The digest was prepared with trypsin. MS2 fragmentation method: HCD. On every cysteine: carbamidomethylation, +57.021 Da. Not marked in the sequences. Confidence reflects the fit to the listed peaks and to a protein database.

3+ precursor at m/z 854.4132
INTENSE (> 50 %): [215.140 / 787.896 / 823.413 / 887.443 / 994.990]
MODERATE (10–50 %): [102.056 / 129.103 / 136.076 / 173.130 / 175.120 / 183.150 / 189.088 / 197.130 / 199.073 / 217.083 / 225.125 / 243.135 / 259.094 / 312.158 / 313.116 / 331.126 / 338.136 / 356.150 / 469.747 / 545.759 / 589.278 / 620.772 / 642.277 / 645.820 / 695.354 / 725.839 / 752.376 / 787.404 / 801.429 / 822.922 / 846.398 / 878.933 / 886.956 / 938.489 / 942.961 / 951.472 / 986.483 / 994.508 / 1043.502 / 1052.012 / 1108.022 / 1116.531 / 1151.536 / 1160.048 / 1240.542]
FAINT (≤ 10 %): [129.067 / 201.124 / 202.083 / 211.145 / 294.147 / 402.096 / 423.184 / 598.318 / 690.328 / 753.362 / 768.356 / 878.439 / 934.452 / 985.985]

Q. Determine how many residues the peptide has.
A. 24 residues long.

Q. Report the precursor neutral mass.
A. 2560.218 Da, calculated as (m/z − 1.00728) × 3.

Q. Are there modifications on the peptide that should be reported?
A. Yes, the peptide carries deamidation on Q20.

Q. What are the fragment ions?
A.
102.056	a1
129.067	int(GA)
173.130	int(LS-28)
175.120	y1
189.088	int(SE-28)
199.073	int(SE-18)
201.124	int(LS)
202.083	int(NS)
215.140	a2
217.083	int(SE)
225.125	b2-18
243.135	b2
312.158	b3-18
313.116	int(SEN-18)
331.126	int(SEN)
545.759	y10(2+)
589.278	y11(2+)
642.277	b6-18
645.820	y12(2+)
695.354	y13(2+)
752.376	y14(2+)
787.896	y15(2+)
823.413	y16(2+)
878.439	y17-18(2+)
878.933	y17-17(2+)
887.443	y17(2+)
942.961	y18-17(2+)
951.472	y18(2+)
985.985	y19-18(2+)
986.483	y19-17(2+)
994.990	y19(2+)
1043.502	y20-17(2+)
1052.012	y20(2+)
1108.022	b21(2+)
1116.531	y21(2+)
1151.536	y22-17(2+)
1160.048	y22(2+)

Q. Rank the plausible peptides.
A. ELSENSQQAANVLSGACGLQ(deam)RGDR
Probability correct: 99%

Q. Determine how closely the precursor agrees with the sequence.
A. Calculation gives m/z 854.4051, hence an error of +9.4 ppm.